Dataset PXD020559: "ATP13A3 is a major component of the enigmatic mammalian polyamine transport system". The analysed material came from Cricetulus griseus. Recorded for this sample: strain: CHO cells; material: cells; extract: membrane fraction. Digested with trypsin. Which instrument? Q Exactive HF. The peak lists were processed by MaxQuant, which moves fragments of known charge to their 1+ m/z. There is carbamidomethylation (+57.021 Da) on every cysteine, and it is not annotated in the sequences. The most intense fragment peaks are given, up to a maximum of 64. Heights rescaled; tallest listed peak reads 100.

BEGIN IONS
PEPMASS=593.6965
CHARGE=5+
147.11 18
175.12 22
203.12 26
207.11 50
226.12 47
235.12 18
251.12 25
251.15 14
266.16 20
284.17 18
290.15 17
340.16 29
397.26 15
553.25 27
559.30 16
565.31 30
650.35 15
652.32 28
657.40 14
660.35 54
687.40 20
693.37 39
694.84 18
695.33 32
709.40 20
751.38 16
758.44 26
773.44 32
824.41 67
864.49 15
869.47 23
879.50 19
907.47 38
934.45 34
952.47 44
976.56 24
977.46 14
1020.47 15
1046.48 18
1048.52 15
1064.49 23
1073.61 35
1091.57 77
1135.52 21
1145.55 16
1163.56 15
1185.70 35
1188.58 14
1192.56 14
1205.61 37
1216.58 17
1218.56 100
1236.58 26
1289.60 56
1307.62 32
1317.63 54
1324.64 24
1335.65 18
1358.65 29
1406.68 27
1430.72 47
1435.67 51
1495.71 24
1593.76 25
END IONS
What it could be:
* VPGNFHVSTHSATAQPQNPDMTHIIHK, 0.90
Calculated mass: 2963.4461 Da | Intensity explained: 30% | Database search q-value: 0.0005 | Precursor neutral mass: 2963.446 Da
Peaks accounted for: [(1091.57, "y9"), (1317.63, "b13-H2O"), (1430.72, "y12"), (1205.61, "y10"), (695.33, "b14-NH3²⁺"), (340.16, "internal PQN"), (652.32, "b6"), (553.25, "internal PGNFH"), (1406.68, "b14"), (266.16, "y2-H2O"), (284.17, "y2"), (147.11, "y1"), (1335.65, "b13"), (694.84, "b14-H2O²⁺"), (1216.58, "b12-H2O"), (751.38, "b7"), (1145.55, "b11-H2O"), (397.26, "y3"), (1163.56, "b11"), (977.46, "b19-NH3²⁺"), (1188.58, "y10-NH3")]